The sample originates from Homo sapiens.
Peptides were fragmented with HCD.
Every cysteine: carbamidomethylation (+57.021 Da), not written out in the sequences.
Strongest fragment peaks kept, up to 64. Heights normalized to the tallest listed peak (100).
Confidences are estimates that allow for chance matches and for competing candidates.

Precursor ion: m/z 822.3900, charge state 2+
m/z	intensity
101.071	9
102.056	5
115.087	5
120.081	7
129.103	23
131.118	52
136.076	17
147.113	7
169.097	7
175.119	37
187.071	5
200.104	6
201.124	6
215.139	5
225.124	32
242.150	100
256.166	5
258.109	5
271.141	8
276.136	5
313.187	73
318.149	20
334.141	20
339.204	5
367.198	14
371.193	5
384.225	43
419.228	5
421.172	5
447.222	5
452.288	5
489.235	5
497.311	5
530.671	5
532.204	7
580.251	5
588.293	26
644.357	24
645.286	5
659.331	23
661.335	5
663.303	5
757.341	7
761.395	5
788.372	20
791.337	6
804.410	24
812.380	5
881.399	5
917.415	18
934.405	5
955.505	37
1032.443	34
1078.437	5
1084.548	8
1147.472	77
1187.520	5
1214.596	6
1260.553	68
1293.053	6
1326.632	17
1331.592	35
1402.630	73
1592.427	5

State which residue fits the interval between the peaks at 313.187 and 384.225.
The gap equals 71.038 and corresponds to alanine (A), which has a residue mass of 71.037.

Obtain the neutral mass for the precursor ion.
The value is 1642.765 Da, the product of (m/z − 1.00728) and 2.

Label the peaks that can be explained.
318.149 y3
588.293 y6
659.331 y7
788.372 y8
917.415 y9
1032.443 y10
1147.472 y11
1260.553 y12
1331.592 y13
1402.630 y14
242.150 b2
313.187 b3
384.225 b4
497.311 b5
1326.632 b13
757.341 y15-NH3++
225.124 b2-NH3
367.198 b4-NH3
169.097 internal PA
200.104 internal QA
256.166 internal AAL
258.109 internal EAG
271.141 internal QAA
371.193 internal AALD
101.071 imm. Q
102.056 imm. E

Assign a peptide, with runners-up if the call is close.
LQAALDDEEAGGRPAM
Probability correct: 99%

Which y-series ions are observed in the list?
y3, y6, y7, y8, y9, y10, y11, y12, y13 and y14.

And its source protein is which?
Heterogeneous nuclear ribonucleoprotein U (HNRNPU, Q00839), residues 38 to 53.